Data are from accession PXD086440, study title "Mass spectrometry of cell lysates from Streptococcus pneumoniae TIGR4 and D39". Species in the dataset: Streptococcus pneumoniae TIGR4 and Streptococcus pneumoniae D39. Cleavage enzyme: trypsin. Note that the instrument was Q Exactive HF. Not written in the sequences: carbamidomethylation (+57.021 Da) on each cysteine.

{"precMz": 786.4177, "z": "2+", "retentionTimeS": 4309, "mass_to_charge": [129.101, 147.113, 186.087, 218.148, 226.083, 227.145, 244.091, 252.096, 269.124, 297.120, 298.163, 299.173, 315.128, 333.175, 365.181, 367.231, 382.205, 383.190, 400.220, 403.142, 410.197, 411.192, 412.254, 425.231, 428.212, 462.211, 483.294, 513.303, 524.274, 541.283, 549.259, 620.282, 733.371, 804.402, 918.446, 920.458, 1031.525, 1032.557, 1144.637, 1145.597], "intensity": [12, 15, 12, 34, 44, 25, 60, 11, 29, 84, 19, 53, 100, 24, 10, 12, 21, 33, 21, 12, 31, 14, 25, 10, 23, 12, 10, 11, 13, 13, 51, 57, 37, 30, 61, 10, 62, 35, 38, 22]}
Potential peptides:
1) ENALLLNAIASEDAK (very high, 99%)
Mods: none | Formula: C67H114N18O25 | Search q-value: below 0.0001 | Taxon: Streptococcus pneumoniae | Precursor neutral mass: 1570.821 Da | Residues whose order the peaks leave open: E1-N2
Explained peaks:
y1 +K: 147.113
y2 +A: 218.148
y3 +D: 333.175
y4 +E: 462.211
y5 +S: 549.259
y6 +A: 620.282
y7 +I: 733.371
y8 +A: 804.402
y9 +N: 918.446
y10 +L: 1031.525
y11 +L: 1144.637
b2 +EN: 244.091
b3 +A: 315.128
b4 +L: 428.212
y1-18: 129.101
b2-18: 226.083
b3-18: 297.120
b4-18: 410.197
b4-17: 411.192
b5-17: 524.274
internal-NA: 186.087
internal-ASED: 403.142
internal-NALL: 412.254